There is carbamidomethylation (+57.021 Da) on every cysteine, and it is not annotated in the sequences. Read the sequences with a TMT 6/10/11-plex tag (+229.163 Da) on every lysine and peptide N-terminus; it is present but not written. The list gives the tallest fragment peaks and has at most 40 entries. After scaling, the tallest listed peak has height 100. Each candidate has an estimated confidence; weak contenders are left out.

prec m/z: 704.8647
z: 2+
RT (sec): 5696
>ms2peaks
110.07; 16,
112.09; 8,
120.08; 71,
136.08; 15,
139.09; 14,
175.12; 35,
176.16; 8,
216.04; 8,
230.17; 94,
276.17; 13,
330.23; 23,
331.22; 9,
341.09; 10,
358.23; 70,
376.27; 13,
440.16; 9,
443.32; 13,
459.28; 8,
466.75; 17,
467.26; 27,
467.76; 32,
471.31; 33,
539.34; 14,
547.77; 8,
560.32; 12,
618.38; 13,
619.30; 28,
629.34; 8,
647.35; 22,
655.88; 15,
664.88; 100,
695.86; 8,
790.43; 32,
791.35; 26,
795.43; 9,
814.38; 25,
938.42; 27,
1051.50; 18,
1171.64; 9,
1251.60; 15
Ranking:
1. QIFGDY[Phospho]K (confidence 0.99)
Formula: C57[13C]8H100N11[15N]2O19P
Mass error: -4.0 ppm
Bonds covered: 5 of 6
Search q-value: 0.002
Protein's organism: Mus musculus
Order not fixed by the main ion series: G4-D5
Fragment matches: {"120.08": "F immonium", "136.08": "Y immonium", "216.04": "Y(ph) immonium", "230.17": "cleaved tag", "330.23": "a(1)", "358.23": "b(1)", "376.27": "y(1)", "443.32": "a(2)", "471.31": "b(2)", "618.38": "b(3)", "619.30": "y(2)", "655.88": "p-H3PO4 2+", "695.86": "p-H2O 2+", "790.43": "b(5)", "791.35": "y(4)", "938.42": "y(5)", "1051.50": "y(6)"}

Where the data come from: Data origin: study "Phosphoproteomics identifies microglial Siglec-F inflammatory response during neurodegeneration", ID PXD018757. Source species: Mus musculus. Conditions of this sample: method: TMT labelled, phosphopeptide enrichment, LC-MS/MS; extract: phosphotyrosine enrichment. The digest was prepared with trypsin. Fragmentation: HCD.